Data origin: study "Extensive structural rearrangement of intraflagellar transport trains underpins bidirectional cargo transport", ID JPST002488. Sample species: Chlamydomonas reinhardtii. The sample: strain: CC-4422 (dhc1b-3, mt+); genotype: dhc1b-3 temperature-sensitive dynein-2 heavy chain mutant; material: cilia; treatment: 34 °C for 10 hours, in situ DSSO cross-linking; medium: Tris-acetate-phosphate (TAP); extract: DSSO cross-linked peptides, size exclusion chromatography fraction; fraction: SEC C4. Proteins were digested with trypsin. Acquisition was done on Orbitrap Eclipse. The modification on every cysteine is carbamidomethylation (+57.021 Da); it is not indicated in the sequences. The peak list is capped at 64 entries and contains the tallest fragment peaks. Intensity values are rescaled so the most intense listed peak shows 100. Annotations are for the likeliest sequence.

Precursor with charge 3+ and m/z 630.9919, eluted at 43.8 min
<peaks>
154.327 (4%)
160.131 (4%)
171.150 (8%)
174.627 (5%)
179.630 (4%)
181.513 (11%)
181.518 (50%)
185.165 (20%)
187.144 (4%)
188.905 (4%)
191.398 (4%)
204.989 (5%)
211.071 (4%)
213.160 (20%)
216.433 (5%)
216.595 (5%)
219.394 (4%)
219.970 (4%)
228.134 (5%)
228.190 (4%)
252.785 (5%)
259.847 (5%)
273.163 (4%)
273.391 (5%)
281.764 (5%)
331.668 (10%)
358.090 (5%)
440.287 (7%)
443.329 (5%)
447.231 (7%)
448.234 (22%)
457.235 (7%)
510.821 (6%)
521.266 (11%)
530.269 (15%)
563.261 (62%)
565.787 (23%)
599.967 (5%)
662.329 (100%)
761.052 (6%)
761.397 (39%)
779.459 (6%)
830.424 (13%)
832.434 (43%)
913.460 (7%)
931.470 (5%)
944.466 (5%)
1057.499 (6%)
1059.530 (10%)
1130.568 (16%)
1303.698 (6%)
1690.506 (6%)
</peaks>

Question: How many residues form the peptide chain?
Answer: Peptide length = 17 residues.

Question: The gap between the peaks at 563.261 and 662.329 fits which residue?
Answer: Gap: 99.068 | Match: valine (V) | Residue mass: 99.068

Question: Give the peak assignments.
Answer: 448.234 y3, 563.261 y4, 662.329 y5, 331.668 y5++, 761.397 y6, 832.434 y7, 213.160 b2, 440.287 b4, 830.424 b8, 931.470 b9, 1059.530 b10, 1130.568 b11, 913.460 b9-H2O, 185.165 a2, 228.134 internal VQ

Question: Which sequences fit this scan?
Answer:
1. LVVQSTSDTQAVVDICR, 0.99

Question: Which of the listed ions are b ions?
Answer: b2, b4, b8, b9, b10 and b11.

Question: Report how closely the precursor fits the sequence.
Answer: We calculate m/z 630.9912, so the error is +1.2 ppm.